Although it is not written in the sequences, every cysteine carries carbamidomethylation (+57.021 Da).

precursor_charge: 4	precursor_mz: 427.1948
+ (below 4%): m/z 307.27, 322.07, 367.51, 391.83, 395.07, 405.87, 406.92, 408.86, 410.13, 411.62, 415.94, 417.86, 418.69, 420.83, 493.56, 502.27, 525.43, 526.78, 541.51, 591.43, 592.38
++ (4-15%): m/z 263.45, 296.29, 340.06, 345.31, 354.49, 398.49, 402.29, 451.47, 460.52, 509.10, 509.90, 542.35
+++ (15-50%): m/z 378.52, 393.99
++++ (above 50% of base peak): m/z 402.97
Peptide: VRHDT(+79.97)PDLS(+79.97)PPRR (80%)
Measured neutral mass: 1704.750 Da
Ions assigned:
prec-H3PO4++++: 402.97
b6++: 393.99
b5-H3PO4++: 296.29
y8-H3PO4++ or y7++: 460.52
y8++: 509.10
y8+++: 340.06
b9-H3PO4++: 542.35
y6-H3PO4++: 354.49
b7-H3PO4++: 402.29

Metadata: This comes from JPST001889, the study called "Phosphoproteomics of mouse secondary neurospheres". Sample: Mus musculus. Recorded for this sample: material: secondary neurospheres (neural stem cells). Protein digestion was performed with trypsin. Tandem mass spectra were obtained on LTQ Orbitrap. MS2 resolution: low (0.5 m/z tolerance).